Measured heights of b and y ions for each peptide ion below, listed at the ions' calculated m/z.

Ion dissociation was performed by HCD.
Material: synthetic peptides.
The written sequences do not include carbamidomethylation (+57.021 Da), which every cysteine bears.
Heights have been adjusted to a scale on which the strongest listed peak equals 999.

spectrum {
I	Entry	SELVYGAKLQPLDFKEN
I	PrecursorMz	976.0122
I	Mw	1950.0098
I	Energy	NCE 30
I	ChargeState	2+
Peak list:
• 330.166	999 [b3]
• 862.430	559 [y7]
• 217.082	500 [b2]
• 1089.594	410 [b10]
• 429.234	350 [b4]
• 390.198	290 [y3]
• 537.267	270 [y4]
• 909.985	270 [b16^2]
• 961.535	220 [b9]
• 1359.727	220 [y12]
• 1414.758	180 [b13]
• 1522.790	170 [y13]
• 652.294	120 [y5]
• 761.899	120 [y13^2]
• 720.356	90 [b7]
• 1103.573	80 [y9]
• 1231.668	80 [y10]
• 811.433	70 [y14^2]
• 867.975	70 [y15^2]
• 1299.731	70 [b12]
• 592.298	60 [b5]
• 1302.705	50 [y11]
• 262.103	40 [y2]
• 649.319	40 [b6]
• 680.367	40 [y12^2]
• 990.489	40 [y8]
• 1561.826	40 [b14]
• 848.451	30 [b8]
• 545.301	20 [b10^2]
• 765.378	10 [y6]
• 1621.858	10 [y14]
• 1689.921	10 [b15]
}

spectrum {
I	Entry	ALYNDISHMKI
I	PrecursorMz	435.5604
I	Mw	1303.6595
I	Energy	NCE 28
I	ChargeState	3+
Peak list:
• 560.776	999 [y9^2]
• 843.439	749 [y7]
• 957.482	669 [y8]
• 615.328	629 [y5]
• 185.128	539 [b2]
• 479.245	430 [y8^2]
• 728.412	340 [y6]
• 260.197	290 [y2]
• 528.296	240 [y4]
• 132.102	230 [y1]
• 391.237	180 [y3]
• 422.223	140 [y7^2]
• 617.318	120 [y10^2]
• 308.168	40 [y5^2]
• 364.710	40 [y6^2]
• 1120.546	30 [y9]
• 264.652	20 [y4^2]
}

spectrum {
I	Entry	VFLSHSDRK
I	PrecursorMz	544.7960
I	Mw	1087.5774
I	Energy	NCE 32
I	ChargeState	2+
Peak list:
• 729.364	999 [y6]
• 842.448	859 [y7]
• 247.144	849 [b2]
• 421.728	739 [y7^2]
• 495.262	739 [y8^2]
• 365.186	509 [y6^2]
• 642.332	420 [y5]
• 505.273	340 [y4]
• 147.113	330 [y1]
• 303.214	310 [y2]
• 321.670	310 [y5^2]
• 989.516	130 [y8]
• 471.743	100 [b8^2]
• 360.228	90 [b3]
• 418.241	70 [y3]
• 786.378	60 [b7]
}

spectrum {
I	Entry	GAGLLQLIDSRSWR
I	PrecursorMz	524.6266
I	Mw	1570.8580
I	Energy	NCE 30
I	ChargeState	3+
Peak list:
• 637.354	999 [y10^2]
• 580.812	559 [y9^2]
• 722.407	519 [y12^2]
• 516.783	220 [y8^2]
• 346.185	210 [y5^2]
• 186.087	110 [b3]
• 299.171	100 [b4]
• 129.066	70 [b2]
• 460.241	70 [y7^2]
• 693.896	70 [y11^2]
• 175.119	40 [y1]
• 403.699	40 [y6^2]
• 412.255	40 [b5]
• 691.363	30 [y5]
}

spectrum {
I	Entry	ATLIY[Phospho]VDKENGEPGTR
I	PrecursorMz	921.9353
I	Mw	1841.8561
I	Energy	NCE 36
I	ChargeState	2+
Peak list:
• 430.241	999 [y4]
• 987.485	619 [y9]
• 1102.512	559 [y10]
• 1201.581	500 [y11]
• 730.348	330 [y7]
• 859.390	320 [y8]
• 175.119	310 [y1]
• 1444.610	280 [y12]
• 286.176	190 [b3]
• 779.351	160 [y13^2]
• 616.305	150 [y6]
• 722.809	150 [y12^2]
• 173.092	90 [b2]
• 399.260	70 [b4]
• 559.283	60 [y5]
• 642.290	60 [b5]
}